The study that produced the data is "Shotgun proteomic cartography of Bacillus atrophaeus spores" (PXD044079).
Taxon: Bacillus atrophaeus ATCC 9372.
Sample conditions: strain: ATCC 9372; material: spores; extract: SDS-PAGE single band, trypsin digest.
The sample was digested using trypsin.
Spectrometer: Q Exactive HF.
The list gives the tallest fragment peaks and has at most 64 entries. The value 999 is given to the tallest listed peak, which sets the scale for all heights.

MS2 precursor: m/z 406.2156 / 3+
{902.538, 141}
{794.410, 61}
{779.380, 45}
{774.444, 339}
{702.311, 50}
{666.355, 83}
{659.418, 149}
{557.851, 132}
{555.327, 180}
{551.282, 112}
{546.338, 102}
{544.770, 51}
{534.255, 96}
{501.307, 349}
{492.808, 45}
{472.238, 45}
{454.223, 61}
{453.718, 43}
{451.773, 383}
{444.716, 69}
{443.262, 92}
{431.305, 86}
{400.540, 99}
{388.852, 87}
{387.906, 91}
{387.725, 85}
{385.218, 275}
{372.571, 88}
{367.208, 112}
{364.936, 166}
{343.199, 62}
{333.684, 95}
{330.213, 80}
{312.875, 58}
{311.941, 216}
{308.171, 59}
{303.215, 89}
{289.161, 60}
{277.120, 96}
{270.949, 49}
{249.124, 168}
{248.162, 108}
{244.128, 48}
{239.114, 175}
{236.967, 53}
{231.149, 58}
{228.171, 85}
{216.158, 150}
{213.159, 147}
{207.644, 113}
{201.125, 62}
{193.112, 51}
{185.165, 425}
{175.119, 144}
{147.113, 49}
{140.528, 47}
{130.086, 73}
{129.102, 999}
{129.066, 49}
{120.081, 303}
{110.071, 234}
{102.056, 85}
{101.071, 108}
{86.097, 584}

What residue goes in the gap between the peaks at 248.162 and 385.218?
Measured gap 137.056 versus residue mass 137.059: a match to histidine (H).

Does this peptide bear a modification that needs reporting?
No, none to report.

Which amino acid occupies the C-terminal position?
K, lysine.

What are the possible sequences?
KFEEQGIHTK
Assignment confidence: 99%

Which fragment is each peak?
{"129.102": "y1-H2O", "86.097": "L/I immonium", "120.081": "F immonium", "385.218": "y3", "110.071": "H immonium", "555.327": "y5", "367.208": "y3-H2O", "248.162": "y2", "101.071": "Q immonium", "400.540": "precursor-NH3+++", "534.255": "b4", "333.684": "y6-NH3++", "102.056": "E immonium", "666.355": "y6-NH3", "130.086": "y1-NH3", "794.410": "y7-H2O", "308.171": "internal-GIH", "193.112": "y3++", "544.770": "y9++", "702.311": "b6-NH3", "147.113": "y1"}

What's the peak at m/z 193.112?
It is y3++ at m/z 193.112: the last 3 residues (HTK), charge 2+.

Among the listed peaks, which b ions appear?
b4.

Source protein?
Manganese (Mn) catalase (BATR1942_04810, A0ABM5LVJ7), residues 218 to 227.

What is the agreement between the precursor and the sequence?
With a calculated m/z of 406.2155, the error comes to +0.2 ppm.